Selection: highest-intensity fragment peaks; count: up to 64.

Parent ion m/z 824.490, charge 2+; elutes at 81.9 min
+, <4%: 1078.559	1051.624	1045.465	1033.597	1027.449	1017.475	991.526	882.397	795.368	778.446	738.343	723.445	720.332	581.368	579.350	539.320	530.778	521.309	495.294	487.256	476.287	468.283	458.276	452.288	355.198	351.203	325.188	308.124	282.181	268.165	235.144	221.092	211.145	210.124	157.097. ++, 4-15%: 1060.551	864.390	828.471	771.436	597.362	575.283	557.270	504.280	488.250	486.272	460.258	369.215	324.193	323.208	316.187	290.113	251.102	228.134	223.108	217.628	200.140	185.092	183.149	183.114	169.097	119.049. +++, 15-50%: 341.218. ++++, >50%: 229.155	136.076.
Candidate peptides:
1. IGSPLLGASIAAPALSPL	very likely
Mods: none
Explained intensity: 26%
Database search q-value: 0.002
Protein: Uncharacterized protein (HERILL_LOCUS4004, A0A7R8YPQ0)
Residues: 53-70
Protein's organism: Hermetia illucens
Observed mass: 1646.965 Da
Labelled peaks:
- y2, 229.16
- y3, 316.19
- y6, 597.36
- b4, 355.20
- b5, 468.28
- b6, 581.37
- b12, 1051.62
- y2-H2O, 211.15
- y6-H2O, 579.35
- b9-H2O, 778.45
- b12-H2O, 1033.60
- int. PAL, 282.18
- int. PALS, 369.22
- int. PLLGA, 452.29
- int. PLLGAS, 539.32

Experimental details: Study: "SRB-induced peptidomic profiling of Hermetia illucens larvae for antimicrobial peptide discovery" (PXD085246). Species sampled: Hermetia illucens. Sample conditions: material: whole larvae; time: fifth-instar larvae, 24 h after challenge; treatment: untreated control; extract: 8 M urea lysate, ultrafiltration filtrate (peptides). The peptides were measured without protease digestion. Instrument and fragmentation method: Q Exactive HF-X, HCD.